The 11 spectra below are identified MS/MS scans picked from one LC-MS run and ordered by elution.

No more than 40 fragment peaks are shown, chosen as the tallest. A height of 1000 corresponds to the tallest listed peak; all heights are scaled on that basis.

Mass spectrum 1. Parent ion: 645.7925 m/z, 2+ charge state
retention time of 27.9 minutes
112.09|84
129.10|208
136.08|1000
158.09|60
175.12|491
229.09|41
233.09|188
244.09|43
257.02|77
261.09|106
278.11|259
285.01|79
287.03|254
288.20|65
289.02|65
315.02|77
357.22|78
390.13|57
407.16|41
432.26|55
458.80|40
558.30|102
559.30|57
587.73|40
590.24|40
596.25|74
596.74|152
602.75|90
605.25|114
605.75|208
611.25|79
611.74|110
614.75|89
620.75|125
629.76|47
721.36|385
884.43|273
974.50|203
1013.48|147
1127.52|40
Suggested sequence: YNEYGTEMKR [confident, 99%]
PTMs: none
Elemental formula: C55H83N15O19S
Matched intensity: 52%
Measured neutral mass: 1289.570 Da
Peak identities: 175.12 y1 +R, 721.36 y6, 884.43 y7 +Y, 1013.48 y8 +E, 1127.52 y9 +N, 278.11 b2 +YN, 407.16 b3 +E, 158.09 y1-NH3, 261.09 b2-NH3, 390.13 b3-NH3, 244.09 int(NE), 112.09 R-NH3 immonium, 136.08 Y immonium

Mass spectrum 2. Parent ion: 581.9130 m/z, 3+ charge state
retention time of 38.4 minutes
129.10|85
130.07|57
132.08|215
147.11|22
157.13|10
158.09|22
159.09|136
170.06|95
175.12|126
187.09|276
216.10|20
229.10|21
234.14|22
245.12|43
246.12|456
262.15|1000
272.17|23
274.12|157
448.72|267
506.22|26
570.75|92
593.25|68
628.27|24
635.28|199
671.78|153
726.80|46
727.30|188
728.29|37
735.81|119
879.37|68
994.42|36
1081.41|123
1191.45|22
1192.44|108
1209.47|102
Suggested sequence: SWQSDEDFRSEDSR [confident, 99%]
PTMs: none
Elemental formula: C71H102N22O30
Matched intensity: 67%
Measured neutral mass: 1742.717 Da
Peak identities: 175.12 y1 +R, 262.15 y2 +S, 506.22 y4 +ED, 593.25 y5 +S, 448.72 y7++ +FR, 570.75 y9++ +ED, 628.27 y10++ +D, 671.78 y11++ +S, 735.81 y12++ +Q, 274.12 b2 +SW, 158.09 y1-NH3, 245.12 y2-NH3, 994.42 y8-NH3, 726.80 y12-H2O++, 727.30 y12-NH3++, 246.12 a2, 216.10 int(QS), 159.09 W immonium

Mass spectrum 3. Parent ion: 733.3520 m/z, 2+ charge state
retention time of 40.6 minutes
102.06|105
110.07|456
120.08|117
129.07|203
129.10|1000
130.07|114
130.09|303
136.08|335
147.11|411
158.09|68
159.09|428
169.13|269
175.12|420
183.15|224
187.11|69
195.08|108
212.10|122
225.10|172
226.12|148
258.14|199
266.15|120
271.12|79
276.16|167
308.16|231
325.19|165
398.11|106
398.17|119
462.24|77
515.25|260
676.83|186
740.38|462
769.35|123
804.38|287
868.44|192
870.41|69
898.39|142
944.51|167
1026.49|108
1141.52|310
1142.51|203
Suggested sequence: NPIDKEGSYWEK [confident, 99%]
PTMs: none
Elemental formula: C66H96N16O22
Matched intensity: 49%
Measured neutral mass: 1464.689 Da
Peak identities: 147.11 y1 +K, 276.16 y2 +E, 462.24 y3 +W, 769.35 y6 +GSY, 898.39 y7 +E, 1026.49 y8 +K, 1141.52 y9 +D, 212.10 b2 +NP, 325.19 b3 +I, 129.10 y1-H2O, 130.09 y1-NH3, 258.14 y2-H2O, 195.08 b2-NH3, 308.16 b3-NH3, 102.06 E immonium, 136.08 Y immonium, 159.09 W immonium

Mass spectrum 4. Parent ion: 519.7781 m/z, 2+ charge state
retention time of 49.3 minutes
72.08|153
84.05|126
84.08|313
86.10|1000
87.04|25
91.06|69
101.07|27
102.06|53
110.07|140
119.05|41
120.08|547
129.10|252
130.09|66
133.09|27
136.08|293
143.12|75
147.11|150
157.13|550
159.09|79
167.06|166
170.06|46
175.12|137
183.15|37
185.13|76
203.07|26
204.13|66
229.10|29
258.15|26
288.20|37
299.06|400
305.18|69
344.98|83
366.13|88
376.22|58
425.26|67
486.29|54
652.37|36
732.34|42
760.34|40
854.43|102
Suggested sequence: AISDYLASAK [confident, 99%]
PTMs: none
Elemental formula: C46H75N11O16
Matched intensity: 54%
Measured neutral mass: 1037.542 Da
Peak identities: 147.11 y1 +K, 305.18 y3 +SA, 376.22 y4 +A, 652.37 y6 +YL, 854.43 y8 +SD, 185.13 b2 +AI, 129.10 y1-H2O, 130.09 y1-NH3, 157.13 a2, 203.07 int(SD), 366.13 int(SDY), 84.08 K-NH3 immonium, 86.10 L/I immonium, 136.08 Y immonium

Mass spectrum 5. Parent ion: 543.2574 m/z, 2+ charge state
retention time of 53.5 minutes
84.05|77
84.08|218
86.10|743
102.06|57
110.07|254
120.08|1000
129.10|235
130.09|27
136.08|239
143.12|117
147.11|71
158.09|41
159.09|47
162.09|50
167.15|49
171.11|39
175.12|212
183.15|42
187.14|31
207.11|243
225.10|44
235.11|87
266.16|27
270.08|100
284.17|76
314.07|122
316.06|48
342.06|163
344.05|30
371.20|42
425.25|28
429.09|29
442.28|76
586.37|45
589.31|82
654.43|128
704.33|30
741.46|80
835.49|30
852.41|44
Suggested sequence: FSFDAFSHK [confident, 99%]
PTMs: none
Elemental formula: C52H68N12O14
Matched intensity: 47%
Measured neutral mass: 1084.500 Da
Peak identities: 147.11 y1 +K, 284.17 y2 +H, 371.20 y3 +S, 589.31 y5 +AF, 704.33 y6 +D, 235.11 b2 +FS, 129.10 y1-H2O, 130.09 y1-NH3, 266.16 y2-H2O, 207.11 a2, 84.08 K-NH3 immonium, 110.07 H immonium, 120.08 F immonium

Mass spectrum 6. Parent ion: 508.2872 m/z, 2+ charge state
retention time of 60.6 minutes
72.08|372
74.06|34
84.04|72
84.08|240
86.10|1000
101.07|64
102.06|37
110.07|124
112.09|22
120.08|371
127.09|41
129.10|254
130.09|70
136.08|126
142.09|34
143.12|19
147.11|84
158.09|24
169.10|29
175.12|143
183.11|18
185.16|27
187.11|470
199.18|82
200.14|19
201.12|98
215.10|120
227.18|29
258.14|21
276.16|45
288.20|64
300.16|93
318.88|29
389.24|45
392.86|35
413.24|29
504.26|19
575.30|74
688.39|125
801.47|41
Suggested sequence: DVILADLEK [confident, 99%]
PTMs: none
Elemental formula: C45H78N10O16
Matched intensity: 72%
Protein match: Remorin (DBP, O80837)
Measured neutral mass: 1014.560 Da
Peak identities: 147.11 y1 +K, 276.16 y2 +E, 389.24 y3 +L, 504.26 y4 +D, 575.30 y5 +A, 688.39 y6 +L, 801.47 y7 +I, 215.10 b2 +DV, 129.10 y1-H2O, 130.09 y1-NH3, 258.14 y2-H2O, 187.11 a2, 199.18 int(IL-CO), 227.18 int(IL), 300.16 int(LAD), 413.24 int(ILAD), 72.08 V immonium, 84.04 E-H2O immonium, 84.08 K-NH3 immonium, 86.10 L/I immonium, 102.06 E immonium

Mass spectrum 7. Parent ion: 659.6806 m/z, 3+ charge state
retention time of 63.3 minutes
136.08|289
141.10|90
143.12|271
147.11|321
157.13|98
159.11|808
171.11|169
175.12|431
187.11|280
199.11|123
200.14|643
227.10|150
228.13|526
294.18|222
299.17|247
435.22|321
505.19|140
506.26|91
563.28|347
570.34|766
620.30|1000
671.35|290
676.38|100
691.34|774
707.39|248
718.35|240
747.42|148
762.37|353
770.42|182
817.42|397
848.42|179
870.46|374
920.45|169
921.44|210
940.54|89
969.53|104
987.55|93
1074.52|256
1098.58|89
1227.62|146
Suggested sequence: SVSTLNLVSGVSAAAGGAGGSSK [probable, 90%]
PTMs: none
Elemental formula: C81H141N25O32
Matched intensity: 38%
Measured neutral mass: 1976.020 Da
Peak identities: 147.11 y1 +K, 435.22 y5, 506.26 y6 +A, 563.28 y7 +G, 620.30 y8 +G, 691.34 y9 +A, 762.37 y10 +A, 920.45 y12 +SA, 187.11 b2 +SV, 159.11 a2

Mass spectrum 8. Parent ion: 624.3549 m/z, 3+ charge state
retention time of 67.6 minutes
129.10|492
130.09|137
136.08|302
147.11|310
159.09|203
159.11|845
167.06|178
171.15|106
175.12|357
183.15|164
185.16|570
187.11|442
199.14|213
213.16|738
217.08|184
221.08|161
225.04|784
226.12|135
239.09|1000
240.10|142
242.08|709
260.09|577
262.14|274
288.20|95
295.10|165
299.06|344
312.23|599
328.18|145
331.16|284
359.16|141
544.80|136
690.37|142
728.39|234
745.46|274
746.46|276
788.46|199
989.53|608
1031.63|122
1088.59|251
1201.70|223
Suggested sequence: GSDVIVVLVGNKTDLVDK [probable, 90%]
PTMs: none
Elemental formula: C82H143N21O28
Matched intensity: 38%
Protein match: Ras-related protein RABH1b (RABH1B, O80501)
Measured neutral mass: 1870.043 Da
Peak identities: 147.11 y1 +K, 262.14 y2 +D, 690.37 y6, 989.53 y9 +GNK, 1088.59 y10 +V, 544.80 y10++, 1201.70 y11 +L, 260.09 b3 +GSD, 359.16 b4 +V, 129.10 y1-H2O, 130.09 y1-NH3, 242.08 b3-H2O, 331.16 a4, 312.23 int(VIV), 328.18 int(DVI)

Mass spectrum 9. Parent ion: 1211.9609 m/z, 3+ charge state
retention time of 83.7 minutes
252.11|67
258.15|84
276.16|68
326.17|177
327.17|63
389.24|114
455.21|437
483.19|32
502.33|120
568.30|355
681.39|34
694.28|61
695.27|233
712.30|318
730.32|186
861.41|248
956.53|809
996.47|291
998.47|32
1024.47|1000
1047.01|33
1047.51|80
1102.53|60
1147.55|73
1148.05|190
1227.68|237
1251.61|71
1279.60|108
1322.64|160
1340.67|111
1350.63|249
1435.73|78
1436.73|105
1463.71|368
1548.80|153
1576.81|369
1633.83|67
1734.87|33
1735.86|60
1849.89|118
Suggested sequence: RLGMGTNMYPSAALLGTDKDSNIASIPVEELIEK [confident, 99%]
PTMs: none
Elemental formula: C157H261N41O53S2
Matched intensity: 81%
Measured neutral mass: 3632.861 Da
Peak identities: 276.16 y2 +EK, 389.24 y3 +I, 502.33 y4 +L, 956.53 y8, 1227.68 y11 +ASI, 258.15 b5++, 861.41 b8 +TNM, 1024.47 b9 +Y, 1279.60 b12 +PSA, 1350.63 b13 +A, 1463.71 b14 +L, 1576.81 b15 +L, 1633.83 b16 +G, 1734.87 b17 +T, 1849.89 b18 +D, 1047.01 b20++ +KD, 1147.55 b22++ +SN, 1735.86 b33-NH3++, 1251.61 a12, 1322.64 a13, 1435.73 a14, 1548.80 a15, 326.17 int(PVE), 327.17 int(PSAA), 455.21 int(PVEE), 568.30 int(PVEEL), 681.39 int(PVEELI), 1047.51 b20++ isotope, 1148.05 b22++ isotope, 1436.73 a14 isotope

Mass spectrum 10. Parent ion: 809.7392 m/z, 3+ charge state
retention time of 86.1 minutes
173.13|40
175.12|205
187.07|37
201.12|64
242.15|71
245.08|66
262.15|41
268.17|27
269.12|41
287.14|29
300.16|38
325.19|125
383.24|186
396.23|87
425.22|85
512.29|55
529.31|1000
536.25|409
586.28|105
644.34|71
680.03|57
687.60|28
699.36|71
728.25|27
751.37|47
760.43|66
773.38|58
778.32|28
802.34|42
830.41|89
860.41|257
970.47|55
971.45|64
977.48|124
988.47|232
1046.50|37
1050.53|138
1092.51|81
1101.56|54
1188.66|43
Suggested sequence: ATNIDAILQAADEIQSEDPSVAR [probable, 90%]
PTMs: none
Elemental formula: C101H167N29O40
Matched intensity: 56%
Measured neutral mass: 2426.196 Da
Peak identities: 175.12 y1 +R, 529.31 y5, 644.34 y6 +D, 773.38 y7 +E, 860.41 y8 +S, 988.47 y9 +Q, 1101.56 y10 +I, 287.14 b3 +ATN, 586.28 b6 +IDA, 699.36 b7 +I, 512.29 y5-NH3, 971.45 y9-NH3, 269.12 b3-H2O, 187.07 int(DA), 242.15 int(LQ), 245.08 int(DE), 300.16 int(IDA)

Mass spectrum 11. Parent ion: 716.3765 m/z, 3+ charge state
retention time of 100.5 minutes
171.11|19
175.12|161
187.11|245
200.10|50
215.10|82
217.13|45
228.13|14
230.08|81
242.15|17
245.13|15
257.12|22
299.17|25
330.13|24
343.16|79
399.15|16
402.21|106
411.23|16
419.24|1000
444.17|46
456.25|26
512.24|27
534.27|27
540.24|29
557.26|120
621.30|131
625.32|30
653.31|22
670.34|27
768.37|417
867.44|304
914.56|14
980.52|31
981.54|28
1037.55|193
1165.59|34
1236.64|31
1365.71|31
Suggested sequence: DVDNLLLGAAQGLVFSDPFR [confident, 99%]
PTMs: none
Elemental formula: C97H151N25O30
Matched intensity: 95%
Measured neutral mass: 2146.108 Da
Peak identities: 175.12 y1 +R, 419.24 y3 +PF, 534.27 y4 +D, 621.30 y5 +S, 768.37 y6 +F, 867.44 y7 +V, 980.52 y8 +L, 1037.55 y9 +G, 1165.59 y10 +Q, 1236.64 y11 +A, 215.10 b2 +DV, 330.13 b3 +D, 444.17 b4 +N, 557.26 b5 +L, 670.34 b6 +L, 402.21 y3-NH3, 540.24 b5-NH3, 653.31 b6-NH3, 187.11 a2, 171.11 int(LG), 200.10 int(AQ), 217.13 int(PF-CO), 228.13 int(NL), 230.08 int(DN), 242.15 int(LGA), 245.13 int(PF), 257.12 int(AQG), 299.17 int(QGL), 343.16 int(DNL), 456.25 int(DNLL)

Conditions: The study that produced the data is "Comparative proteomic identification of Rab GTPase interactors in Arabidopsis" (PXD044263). The sample was sourced from Arabidopsis thaliana. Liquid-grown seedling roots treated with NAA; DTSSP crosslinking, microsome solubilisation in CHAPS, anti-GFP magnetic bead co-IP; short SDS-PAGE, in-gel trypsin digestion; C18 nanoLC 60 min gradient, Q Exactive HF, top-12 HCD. The sample: strain: Col-0; material: roots; treatment: naphthyl acetic acid; dose: 5 µM; time: 3 days after treatment (17 days growth); medium: 0.3x Murashige and Skoog, 1% sucrose, liquid; extract: anti-GFP co-immunoprecipitation of crosslinked microsomes. Proteolysis: trypsin.